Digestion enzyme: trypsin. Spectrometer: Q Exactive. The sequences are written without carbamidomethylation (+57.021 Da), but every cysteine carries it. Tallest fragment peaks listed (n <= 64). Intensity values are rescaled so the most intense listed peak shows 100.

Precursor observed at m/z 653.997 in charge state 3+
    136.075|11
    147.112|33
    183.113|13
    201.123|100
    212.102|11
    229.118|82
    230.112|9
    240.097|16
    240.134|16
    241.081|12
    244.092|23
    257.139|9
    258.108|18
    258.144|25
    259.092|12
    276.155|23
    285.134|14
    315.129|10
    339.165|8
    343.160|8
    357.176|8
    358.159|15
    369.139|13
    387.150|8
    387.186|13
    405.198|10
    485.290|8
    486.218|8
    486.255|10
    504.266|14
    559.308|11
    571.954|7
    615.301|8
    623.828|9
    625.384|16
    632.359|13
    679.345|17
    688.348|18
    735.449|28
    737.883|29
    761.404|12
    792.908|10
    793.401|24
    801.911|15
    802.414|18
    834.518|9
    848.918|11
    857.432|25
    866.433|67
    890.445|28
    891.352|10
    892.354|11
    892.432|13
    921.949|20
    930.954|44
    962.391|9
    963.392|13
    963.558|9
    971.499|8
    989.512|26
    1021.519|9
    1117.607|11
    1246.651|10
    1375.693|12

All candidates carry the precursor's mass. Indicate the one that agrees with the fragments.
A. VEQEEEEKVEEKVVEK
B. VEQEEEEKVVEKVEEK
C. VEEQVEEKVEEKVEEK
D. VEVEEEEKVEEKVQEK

C - VEEQVEEKVEEKVEEK.

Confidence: very strong
Assigned peaks: 201.123 -> a2 | 229.118 -> b2 | 866.433 -> y14++ | 930.954 -> y15++ | 147.112 -> y1 | 737.883 -> y12++ | 890.445 -> y7 | 989.512 -> y8 | 258.144 -> y2-H2O | 857.432 -> y14-H2O++ | 793.401 -> y13-NH3++ | 276.155 -> y2 | 921.949 -> y15-H2O++ | 802.414 -> y13++ M+1 | 688.348 -> y11++ | 258.108 -> EQ internal | 679.345 -> y11-H2O++ | 240.097 -> EQ-H2O internal | 801.911 -> y13++ | 358.159 -> b3 | 504.266 -> y4 | 369.139 -> EEQ-H2O internal | 387.186 -> y3-H2O | 632.359 -> y5 | 241.081 -> EE-H2O internal | 761.404 -> y6 | 1375.693 -> y11 | 259.092 -> EE internal | 559.308 -> y9++ | 1117.607 -> y9 | 792.908 -> y13-H2O++ | 486.255 -> y4-H2O | 1246.651 -> y10 | 405.198 -> y3 | 230.112 -> EQ-CO internal | 623.828 -> y10++ | 387.150 -> EEQ internal | 339.165 -> EQV-H2O internal | 486.218 -> b4 | 971.499 -> y8-H2O | 357.176 -> EQV internal